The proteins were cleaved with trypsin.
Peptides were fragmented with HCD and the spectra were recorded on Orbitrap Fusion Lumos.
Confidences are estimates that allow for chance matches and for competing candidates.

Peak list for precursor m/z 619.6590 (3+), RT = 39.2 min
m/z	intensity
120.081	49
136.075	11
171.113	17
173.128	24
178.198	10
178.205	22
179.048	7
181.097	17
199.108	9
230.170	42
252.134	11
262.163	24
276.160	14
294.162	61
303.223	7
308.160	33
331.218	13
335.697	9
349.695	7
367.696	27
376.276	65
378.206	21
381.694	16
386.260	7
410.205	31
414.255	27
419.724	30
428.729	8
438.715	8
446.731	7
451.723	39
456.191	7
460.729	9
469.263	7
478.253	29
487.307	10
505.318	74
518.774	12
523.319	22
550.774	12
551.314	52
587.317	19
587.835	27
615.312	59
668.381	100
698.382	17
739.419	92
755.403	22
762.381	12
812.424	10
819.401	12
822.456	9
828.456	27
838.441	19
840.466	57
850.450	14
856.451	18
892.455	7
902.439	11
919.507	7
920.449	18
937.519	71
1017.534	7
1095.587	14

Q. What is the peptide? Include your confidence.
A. (+229.16)-TM(+15.99)HFGTPTAYEK(+229.16) (99%)

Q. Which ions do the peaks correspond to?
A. 668.381 [y3]; 739.419 [y4]; 505.318 [y2]; 937.519 [y6]; 376.276 [y1]; 615.312 [b3]; 840.466 [y5]; 551.314 [b3-CH4SO]; 120.081 [immonium F]; 230.170 [cleaved tag]; 451.723 [b6-H2O^2+]; 308.160 [b3^2+]; 410.205 [b5^2+]; 478.253 [b2]; 414.255 [b2-CH4SO]; 755.403 [b5-CH4SO]; 587.317 [a3]; 920.449 [b6]; 856.451 [b6-CH4SO]; 171.113 [internal-TP-CO]; 698.382 [b4-CH4SO]; 181.097 [internal-TP-H2O]; 381.694 [b4^2+]; 1095.587 [y8]; 331.218 [b1]; 819.401 [b5]; 550.774 [b8-H2O^2+]; 762.381 [b4]; 136.075 [immonium Y]; 902.439 [b6-H2O]; 487.307 [y2-H2O]; 460.729 [b6^2+]; 199.108 [internal-TP]; 822.456 [y5-H2O]; 892.455 [a6]; 303.223 [a1]; 919.507 [y6-H2O]; 469.263 [y6^2+]

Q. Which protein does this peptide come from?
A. Xaa-Pro aminopeptidase 1 (Xpnpep1, Q6P1B1), residues 430 to 441.